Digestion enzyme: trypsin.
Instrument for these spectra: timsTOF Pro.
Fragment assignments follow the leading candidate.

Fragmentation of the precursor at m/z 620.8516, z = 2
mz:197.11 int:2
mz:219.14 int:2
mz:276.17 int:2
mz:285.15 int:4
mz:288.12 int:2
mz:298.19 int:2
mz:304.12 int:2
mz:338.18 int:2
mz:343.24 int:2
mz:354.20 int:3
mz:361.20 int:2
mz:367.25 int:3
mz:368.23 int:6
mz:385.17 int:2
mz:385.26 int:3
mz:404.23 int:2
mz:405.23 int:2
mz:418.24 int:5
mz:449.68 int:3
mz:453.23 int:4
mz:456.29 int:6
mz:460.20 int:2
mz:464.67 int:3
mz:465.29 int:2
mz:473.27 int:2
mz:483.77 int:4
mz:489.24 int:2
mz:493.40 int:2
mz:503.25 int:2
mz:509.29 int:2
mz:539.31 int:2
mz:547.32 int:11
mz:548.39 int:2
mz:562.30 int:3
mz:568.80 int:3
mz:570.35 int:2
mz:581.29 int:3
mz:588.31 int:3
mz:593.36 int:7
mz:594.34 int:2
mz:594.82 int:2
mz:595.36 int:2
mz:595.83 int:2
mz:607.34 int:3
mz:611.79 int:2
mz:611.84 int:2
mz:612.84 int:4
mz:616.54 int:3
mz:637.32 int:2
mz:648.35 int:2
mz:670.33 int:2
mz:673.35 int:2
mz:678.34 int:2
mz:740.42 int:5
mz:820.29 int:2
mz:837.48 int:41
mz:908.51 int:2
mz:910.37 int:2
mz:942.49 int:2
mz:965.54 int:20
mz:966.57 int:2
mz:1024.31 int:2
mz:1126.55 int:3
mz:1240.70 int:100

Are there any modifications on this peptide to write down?
Negative.

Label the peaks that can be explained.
{"385.26": "y3 +PLR", "456.29": "y4 +A", "593.36": "y5 +H", "740.42": "y6 +F", "837.48": "y7 +P", "908.51": "y8 +A", "965.54": "y9 +G", "547.32": "y10 2+ +K", "276.17": "b2 +FK", "404.23": "b4 +GA", "648.35": "b6 +PF", "367.25": "y3-H2O", "368.23": "y3-NH3", "611.84": "precursor-H2O 2+", "1240.70": "precursor"}

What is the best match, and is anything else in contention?
FKGAPFHAPLR
Chance of being right: 0.99
Next best: nothing close

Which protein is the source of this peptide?
Probable glycine dehydrogenase (decarboxylating) subunit 2 (gcvPB, Q9A354), residues 488 to 498.

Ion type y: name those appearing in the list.
y3, y4, y5, y6, y7, y8, y9 and y10.

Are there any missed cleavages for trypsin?
1 found, after K2.

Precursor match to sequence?
From the calculated m/z, 620.8511, an error of +0.8 ppm follows.